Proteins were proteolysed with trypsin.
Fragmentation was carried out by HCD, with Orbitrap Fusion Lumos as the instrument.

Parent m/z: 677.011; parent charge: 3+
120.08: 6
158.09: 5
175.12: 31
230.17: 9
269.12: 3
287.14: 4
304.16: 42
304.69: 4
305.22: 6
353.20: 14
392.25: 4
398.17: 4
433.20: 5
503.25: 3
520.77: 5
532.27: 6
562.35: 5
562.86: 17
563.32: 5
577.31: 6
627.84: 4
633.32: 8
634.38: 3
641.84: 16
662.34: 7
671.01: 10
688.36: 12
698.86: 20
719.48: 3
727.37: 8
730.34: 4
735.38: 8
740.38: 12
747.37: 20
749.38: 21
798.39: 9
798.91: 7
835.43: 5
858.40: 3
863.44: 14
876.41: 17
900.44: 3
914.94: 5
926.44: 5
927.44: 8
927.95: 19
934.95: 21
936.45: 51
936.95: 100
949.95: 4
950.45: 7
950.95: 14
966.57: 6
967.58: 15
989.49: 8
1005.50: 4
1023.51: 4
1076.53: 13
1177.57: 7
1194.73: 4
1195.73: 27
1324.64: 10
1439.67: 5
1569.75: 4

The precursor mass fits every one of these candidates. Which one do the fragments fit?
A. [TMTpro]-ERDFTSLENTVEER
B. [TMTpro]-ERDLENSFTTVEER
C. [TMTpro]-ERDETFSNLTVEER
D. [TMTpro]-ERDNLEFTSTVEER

Candidate A: [TMTpro]-ERDFTSLENTVEER.

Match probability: 0.99
Peak annotations: y2 304.16 | y1 175.12 | b10 2+ 749.38 | b9 2+ 698.86 | y6 747.37 | y7 876.41 | b8 2+ 641.84 | b3 2+ 353.20 | b12 2+ 863.44 | y9 1076.53 | b10-H2O 2+ 740.38 | b3-NH3 688.36 | p-H2O 3+ 671.01 | y11 1324.64 | y13 2+ 798.39 | y8 989.49 | y5 633.32 | b11 2+ 798.91 | y10 1177.57 | F immonium 120.08 | b7 2+ 577.31 | y4 532.27 | whole tag 305.22 | b6 2+ 520.77 | y1-NH3 158.09 | y3 433.20 | b4-NH3 835.43 | y12 1439.67 | y6-NH3 730.34 | y2-NH3 287.14 | b6-NH3 1023.51 | y7-H2O 858.40